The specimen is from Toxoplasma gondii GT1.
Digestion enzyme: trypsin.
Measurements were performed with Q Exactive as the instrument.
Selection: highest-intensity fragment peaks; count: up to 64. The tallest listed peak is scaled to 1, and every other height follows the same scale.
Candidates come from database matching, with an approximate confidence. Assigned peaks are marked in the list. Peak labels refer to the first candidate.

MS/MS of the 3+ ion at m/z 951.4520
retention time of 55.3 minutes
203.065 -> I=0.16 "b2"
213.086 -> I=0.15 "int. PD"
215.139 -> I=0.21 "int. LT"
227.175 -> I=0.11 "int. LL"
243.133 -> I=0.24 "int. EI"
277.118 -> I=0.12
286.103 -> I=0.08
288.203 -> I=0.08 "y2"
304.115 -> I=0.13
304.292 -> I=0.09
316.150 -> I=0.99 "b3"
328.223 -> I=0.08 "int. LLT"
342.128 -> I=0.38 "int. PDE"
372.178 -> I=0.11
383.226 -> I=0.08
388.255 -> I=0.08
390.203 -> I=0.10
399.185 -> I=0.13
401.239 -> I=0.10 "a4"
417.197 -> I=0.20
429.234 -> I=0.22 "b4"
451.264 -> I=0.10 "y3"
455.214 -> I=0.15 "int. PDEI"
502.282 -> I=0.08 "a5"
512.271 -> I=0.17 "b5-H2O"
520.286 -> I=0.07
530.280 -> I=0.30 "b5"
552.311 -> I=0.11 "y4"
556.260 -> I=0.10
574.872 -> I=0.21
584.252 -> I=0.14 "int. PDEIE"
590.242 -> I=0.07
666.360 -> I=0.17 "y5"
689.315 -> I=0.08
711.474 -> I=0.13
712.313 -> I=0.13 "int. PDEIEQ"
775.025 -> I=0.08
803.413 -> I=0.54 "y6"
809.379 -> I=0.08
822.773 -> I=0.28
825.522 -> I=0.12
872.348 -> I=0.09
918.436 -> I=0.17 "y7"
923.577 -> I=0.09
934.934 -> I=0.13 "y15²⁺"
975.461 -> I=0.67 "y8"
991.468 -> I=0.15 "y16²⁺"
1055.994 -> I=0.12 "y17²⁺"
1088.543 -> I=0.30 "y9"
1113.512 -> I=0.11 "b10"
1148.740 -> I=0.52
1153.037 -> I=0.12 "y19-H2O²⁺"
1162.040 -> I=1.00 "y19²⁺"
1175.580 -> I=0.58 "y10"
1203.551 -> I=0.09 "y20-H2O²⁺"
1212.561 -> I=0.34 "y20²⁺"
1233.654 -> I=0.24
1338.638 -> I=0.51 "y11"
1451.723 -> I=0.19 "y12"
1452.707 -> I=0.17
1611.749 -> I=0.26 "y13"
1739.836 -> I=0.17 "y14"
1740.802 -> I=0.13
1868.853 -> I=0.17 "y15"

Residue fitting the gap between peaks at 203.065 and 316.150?
The spacing comes out at 113.085. That corresponds to leucine or isoleucine (L/I), residue mass 113.084.

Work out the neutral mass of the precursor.
2851.334 Da, calculated as (m/z − 1.00728) × 3.

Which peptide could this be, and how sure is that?
SDLLTPDEIEQC[+57.0215]LYSLGDHNTYLR 99%

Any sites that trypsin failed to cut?
Zero missed sites.